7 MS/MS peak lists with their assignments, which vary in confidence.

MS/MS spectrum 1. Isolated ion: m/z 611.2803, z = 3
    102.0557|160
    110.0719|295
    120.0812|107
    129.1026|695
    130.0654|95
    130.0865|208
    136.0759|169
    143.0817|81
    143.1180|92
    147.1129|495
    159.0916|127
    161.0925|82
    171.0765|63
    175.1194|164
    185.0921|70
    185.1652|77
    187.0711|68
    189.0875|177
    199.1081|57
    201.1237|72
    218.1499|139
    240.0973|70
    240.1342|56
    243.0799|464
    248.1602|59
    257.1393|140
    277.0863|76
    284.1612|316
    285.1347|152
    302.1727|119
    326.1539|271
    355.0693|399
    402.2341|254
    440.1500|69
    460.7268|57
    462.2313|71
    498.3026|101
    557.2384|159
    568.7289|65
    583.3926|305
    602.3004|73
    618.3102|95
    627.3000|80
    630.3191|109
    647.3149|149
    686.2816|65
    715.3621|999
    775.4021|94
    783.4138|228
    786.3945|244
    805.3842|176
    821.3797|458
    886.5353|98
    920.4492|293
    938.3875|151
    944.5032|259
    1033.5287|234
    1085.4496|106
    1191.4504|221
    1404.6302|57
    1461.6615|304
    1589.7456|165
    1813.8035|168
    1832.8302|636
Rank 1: NEPIEHTVESYQEEK
Confidence: 0.60
Other candidates: IRVYGSKDDC[Carbamidomethyl]TC[Carbamidomethyl]ETK - 0.10
Different peptides fit this precursor.
Peak assignments, taking the likeliest candidate: immonium E (102.06), immonium H (110.07), y(1)-H2O+ (129.10), y(1)-NH3+ (130.09), immonium Y (136.08), y(1)+ (147.11), b(8)++ (460.73), b(7)+ (821.38), b(8)+ (920.45)

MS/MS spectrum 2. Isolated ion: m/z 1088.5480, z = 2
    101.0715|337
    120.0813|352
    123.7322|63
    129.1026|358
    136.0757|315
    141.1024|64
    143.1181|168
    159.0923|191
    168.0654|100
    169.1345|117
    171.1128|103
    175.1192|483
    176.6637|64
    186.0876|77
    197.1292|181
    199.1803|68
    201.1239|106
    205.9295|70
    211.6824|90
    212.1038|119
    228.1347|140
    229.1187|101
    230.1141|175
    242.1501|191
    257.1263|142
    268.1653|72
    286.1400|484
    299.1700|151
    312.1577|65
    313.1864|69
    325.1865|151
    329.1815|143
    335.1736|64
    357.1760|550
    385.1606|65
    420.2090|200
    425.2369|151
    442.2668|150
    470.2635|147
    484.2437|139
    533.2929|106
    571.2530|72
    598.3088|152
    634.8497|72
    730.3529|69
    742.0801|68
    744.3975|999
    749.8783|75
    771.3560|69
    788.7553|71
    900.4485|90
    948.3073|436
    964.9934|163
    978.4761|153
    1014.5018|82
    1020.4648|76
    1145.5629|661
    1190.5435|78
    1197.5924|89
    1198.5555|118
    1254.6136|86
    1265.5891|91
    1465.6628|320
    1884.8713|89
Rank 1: GLDALQLSGLDDSFPNLGSEK
Confidence: 0.90
Share of listed intensity explained: 45%; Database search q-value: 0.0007
Peak assignments: immonium Q (101.07), immonium F (120.08), y(1)-H2O+ (129.10), a(2)+ (143.12), b(2)+ (171.11), b(3)+ (286.14), internal ALQ (313.19), internal PNL (325.19), a(4)+ (329.18), b(4)+ (357.18), y(4)+ (420.21), a(5)+ (442.27), b(5)+ (470.26), y(5)+ (533.29), b(6)+ (598.31), y(7)+ (744.40), y(9)+ (978.48), y(11)-H2O+ (1190.54), y(14)+ (1465.66)

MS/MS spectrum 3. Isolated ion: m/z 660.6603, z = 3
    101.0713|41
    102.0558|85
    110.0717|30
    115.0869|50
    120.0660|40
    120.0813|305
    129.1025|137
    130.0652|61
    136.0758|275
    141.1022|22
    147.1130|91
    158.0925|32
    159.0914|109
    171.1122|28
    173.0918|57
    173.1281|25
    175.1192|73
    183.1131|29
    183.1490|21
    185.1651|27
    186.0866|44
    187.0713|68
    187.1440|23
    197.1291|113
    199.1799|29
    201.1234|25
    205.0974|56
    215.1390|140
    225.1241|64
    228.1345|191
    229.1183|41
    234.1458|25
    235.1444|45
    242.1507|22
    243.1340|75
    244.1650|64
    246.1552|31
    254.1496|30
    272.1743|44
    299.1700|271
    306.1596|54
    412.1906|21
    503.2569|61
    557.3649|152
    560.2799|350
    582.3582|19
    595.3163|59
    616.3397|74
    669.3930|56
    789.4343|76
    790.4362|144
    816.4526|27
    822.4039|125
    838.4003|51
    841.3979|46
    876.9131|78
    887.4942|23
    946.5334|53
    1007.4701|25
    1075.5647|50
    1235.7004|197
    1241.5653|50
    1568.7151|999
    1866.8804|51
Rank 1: LNALPTEYRPGFEGEMR
Confidence: 0.90
Share of listed intensity explained: 46%; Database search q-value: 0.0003
Peak assignments: immonium E (102.06), immonium F (120.08), immonium Y (136.08), y(1)-NH3+ (158.09), y(1)+ (175.12), internal NA (186.09), internal EG (187.07), internal GF (205.10), b(2)+ (228.13), b(3)+ (299.17), y(2)+ (306.16), y(14)++ (841.40), y(15)++ (876.91), y(10)+ (1241.57), y(13)+ (1568.72), y(16)+ (1866.88)

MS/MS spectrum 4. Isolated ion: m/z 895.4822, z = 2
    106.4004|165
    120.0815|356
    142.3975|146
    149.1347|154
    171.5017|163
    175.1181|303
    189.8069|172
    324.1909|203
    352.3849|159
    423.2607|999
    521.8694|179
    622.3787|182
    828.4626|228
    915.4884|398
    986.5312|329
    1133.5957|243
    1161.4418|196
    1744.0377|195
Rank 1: [Gln->pyro-Glu]-QLVVYAFASGLQQVQR
Confidence: 0.90
Share of listed intensity explained: 64%; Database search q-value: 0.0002
Peak assignments: immonium F (120.08), y(1)+ (175.12), b(3)+ (324.19), b(4)+ (423.26), y(7)+ (828.46), y(8)+ (915.49), y(9)+ (986.53), y(10)+ (1133.60)

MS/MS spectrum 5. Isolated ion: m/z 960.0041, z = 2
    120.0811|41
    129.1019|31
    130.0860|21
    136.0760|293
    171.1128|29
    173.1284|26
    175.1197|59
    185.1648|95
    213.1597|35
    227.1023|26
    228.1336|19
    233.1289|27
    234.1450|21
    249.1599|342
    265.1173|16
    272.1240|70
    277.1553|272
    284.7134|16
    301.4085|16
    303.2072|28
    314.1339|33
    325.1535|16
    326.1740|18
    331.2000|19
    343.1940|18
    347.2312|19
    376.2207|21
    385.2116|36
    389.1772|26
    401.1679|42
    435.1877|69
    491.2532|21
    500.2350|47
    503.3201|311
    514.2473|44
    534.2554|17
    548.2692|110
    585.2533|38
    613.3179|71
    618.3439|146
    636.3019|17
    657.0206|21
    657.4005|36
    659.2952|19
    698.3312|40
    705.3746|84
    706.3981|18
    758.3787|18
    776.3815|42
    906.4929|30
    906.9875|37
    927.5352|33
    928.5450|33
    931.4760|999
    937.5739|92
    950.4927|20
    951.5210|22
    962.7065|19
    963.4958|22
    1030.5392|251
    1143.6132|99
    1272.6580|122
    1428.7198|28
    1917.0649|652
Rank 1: LHAHC[Carbamidomethyl]GRVVLVAASADSR
Confidence: 0.45
Other candidates: YIVDGVEIVPESNGVLSK picked at isotope +1 - 0.20
Different peptides fit this precursor.
Peak assignments, taking the likeliest candidate: y(1)+ (175.12), y(8)-H2O+ (758.38), y(8)+ (776.38), b(8)+ (931.48), b(9)+ (1030.54), b(10)+ (1143.61)

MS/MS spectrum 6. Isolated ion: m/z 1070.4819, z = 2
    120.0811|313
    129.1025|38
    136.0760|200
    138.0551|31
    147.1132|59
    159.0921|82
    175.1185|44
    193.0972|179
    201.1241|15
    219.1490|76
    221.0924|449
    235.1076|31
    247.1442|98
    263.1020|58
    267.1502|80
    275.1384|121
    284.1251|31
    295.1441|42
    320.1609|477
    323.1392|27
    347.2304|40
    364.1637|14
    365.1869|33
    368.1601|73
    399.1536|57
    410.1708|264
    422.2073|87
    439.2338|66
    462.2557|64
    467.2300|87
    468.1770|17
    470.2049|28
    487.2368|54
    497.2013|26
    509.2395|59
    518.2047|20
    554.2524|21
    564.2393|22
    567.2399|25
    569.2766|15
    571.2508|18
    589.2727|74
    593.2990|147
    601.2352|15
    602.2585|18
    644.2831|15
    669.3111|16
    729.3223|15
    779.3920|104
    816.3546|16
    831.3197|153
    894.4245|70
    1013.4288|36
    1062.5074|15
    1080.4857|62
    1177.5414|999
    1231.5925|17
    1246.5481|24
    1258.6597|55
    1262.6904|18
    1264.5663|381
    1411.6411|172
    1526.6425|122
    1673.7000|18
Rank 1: GYVFFDFSPGEDSVMDSIK
Confidence: 0.99
Share of listed intensity explained: 80%; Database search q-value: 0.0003
Peak assignments: immonium F (120.08), y(1)-H2O+ (129.10), immonium Y (136.08), y(1)+ (147.11), a(2)+ (193.10), internal SI (201.12), internal VF-CO (219.15), b(2)+ (221.09), internal FS (235.11), internal VF (247.14), internal FD (263.10), internal FF-CO (267.15), internal PGE (284.13), internal FF (295.14), b(3)+ (320.16), y(3)+ (347.23), internal PGED (399.15), internal FFD (410.17), a(4)+ (439.23), y(4)+ (462.26), b(4)+ (467.23), internal FDFS (497.20), internal VFFD (509.24), y(11)++ (589.27), y(5)+ (593.30), b(6)+ (729.32), y(7)+ (779.39), y(8)+ (894.42), y(10)+ (1080.49), y(11)+ (1177.54), b(11)+ (1246.55), y(12)+ (1264.57), y(13)+ (1411.64)

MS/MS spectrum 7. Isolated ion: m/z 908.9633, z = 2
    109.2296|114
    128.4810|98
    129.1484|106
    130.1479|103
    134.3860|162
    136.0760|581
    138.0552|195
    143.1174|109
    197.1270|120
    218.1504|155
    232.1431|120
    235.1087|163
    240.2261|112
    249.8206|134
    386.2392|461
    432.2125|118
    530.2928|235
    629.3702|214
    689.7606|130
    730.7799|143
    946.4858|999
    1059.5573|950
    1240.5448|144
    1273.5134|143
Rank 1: LTEDAEVLSTEVGSPAAK
Confidence: 0.90
Share of listed intensity explained: 54%; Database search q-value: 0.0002
Peak assignments: b(2)-H2O+ (197.13), y(2)+ (218.15), y(4)+ (386.24), y(6)+ (530.29), y(7)+ (629.37), y(10)+ (946.49), y(11)+ (1059.56)

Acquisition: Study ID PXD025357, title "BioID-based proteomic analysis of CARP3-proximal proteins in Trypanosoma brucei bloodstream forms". Sample from Trypanosoma brucei. The proteins had been digested by trypsin. Spectrometer: Q Exactive. Fragments with a clear isotope pattern were recalculated as singly charged ions.